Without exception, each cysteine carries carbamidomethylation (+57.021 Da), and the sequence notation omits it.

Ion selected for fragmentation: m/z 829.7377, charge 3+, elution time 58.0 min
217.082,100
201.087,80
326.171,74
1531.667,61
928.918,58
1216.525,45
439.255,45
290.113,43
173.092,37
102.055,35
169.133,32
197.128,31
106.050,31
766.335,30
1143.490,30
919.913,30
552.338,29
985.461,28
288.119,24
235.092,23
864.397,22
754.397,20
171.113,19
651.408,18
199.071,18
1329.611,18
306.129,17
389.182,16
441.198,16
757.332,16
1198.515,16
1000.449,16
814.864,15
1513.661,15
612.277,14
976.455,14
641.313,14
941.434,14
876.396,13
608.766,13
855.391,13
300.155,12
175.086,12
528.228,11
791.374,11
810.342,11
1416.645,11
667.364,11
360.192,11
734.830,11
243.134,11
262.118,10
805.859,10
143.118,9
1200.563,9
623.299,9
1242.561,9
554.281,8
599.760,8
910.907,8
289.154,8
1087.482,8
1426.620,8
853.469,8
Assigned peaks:
* 102.06 = immonium E
* 106.05 = y1
* 143.12 = internal VA-CO
* 169.13 = internal VP-CO
* 171.11 = internal VA
* 173.09 = internal AE-CO
* 197.13 = internal VP
* 201.09 = internal AE
* 217.08 = y2-H2O
* 235.09 = y2
* 243.13 = internal EL
* 262.12 = a2
* 288.12 = y3-H2O
* 290.11 = b2
* 300.16 = internal VAE
* 306.13 = y3
* 326.17 = internal PVE
* 389.18 = b3
* 439.26 = internal PVEL
* 441.20 = internal DPVE
* 552.34 = internal PVELL
* 599.76 = b10-H2O++
* 608.77 = b10++
* 612.28 = internal PHTFE
* 623.30 = b5
* 651.41 = internal PVELLV
* 757.33 = b13-H2O++
* 766.34 = b13++
* 805.86 = b14-H2O++
* 814.86 = b14++
* 855.39 = b15-H2O++
* 864.40 = b15++
* 919.91 = b16-H2O++
* 928.92 = b16++
* 976.46 = b17-H2O++
* 985.46 = b17++
* 1000.45 = b8
* 1087.48 = b9
* 1198.52 = b10-H2O
* 1216.53 = b10
* 1329.61 = b11
* 1416.65 = b12
* 1513.66 = b13-H2O
* 1531.67 = b13
Matches:
1) SW[Oxidation]VPHTFESELSDPVELLVAES 0.75
Neutral mass: 2486.191 Da

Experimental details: Sampled organism(s): Homo sapiens. The sample: material: right atrium biopsy; clinical group: mitral valve regurgitation; fraction: 2. Enzyme used for proteolysis: trypsin. Instrument: Q Exactive; fragmentation: HCD.